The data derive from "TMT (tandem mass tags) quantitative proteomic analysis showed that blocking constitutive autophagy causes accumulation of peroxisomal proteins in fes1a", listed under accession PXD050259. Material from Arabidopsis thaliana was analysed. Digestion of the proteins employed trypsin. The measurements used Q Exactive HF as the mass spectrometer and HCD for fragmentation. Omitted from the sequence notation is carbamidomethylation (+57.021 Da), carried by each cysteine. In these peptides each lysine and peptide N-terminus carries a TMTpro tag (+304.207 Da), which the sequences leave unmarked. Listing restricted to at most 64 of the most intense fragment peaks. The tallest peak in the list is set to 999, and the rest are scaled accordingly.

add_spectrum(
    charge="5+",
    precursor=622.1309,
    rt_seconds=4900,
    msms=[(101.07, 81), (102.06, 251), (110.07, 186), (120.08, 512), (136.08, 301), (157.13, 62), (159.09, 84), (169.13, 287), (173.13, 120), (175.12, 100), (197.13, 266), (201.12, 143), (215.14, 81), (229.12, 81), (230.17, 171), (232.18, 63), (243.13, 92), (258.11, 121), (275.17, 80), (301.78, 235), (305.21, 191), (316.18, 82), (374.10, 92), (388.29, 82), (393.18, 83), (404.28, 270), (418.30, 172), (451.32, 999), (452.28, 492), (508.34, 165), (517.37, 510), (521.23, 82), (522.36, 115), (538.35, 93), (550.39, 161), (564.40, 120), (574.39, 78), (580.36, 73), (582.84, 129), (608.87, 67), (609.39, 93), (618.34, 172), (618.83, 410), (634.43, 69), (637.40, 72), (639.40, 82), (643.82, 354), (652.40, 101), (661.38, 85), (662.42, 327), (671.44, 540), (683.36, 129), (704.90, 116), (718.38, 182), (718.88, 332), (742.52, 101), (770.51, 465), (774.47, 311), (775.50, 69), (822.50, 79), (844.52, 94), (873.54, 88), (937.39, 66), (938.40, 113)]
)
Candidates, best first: {"FPIISILEDM[Oxidation]LEVPEDHNNEK": "probable"}
Theoretical neutral mass: 3105.6189 Da
Cleavages seen: 6 of 20
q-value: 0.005
From protein: 17.6 kDa class II heat shock protein (HSP17.6, P29830)
Protein positions: 6-26
Neutral mass: 3105.618 Da
Residues the ladder does not order: P2-I3, S5-V13, P14-N19
Marked peaks: y1 +K = 451.32; y2 +E = 580.36; y8^2+ = 643.82; b1 +F = 452.28; b3 +PI = 662.42; b4 +I = 775.50; b5-H2O = 844.52; a3 = 634.43; imm(E) = 102.06; imm(H) = 110.07; imm(F) = 120.08; whole tag = 305.21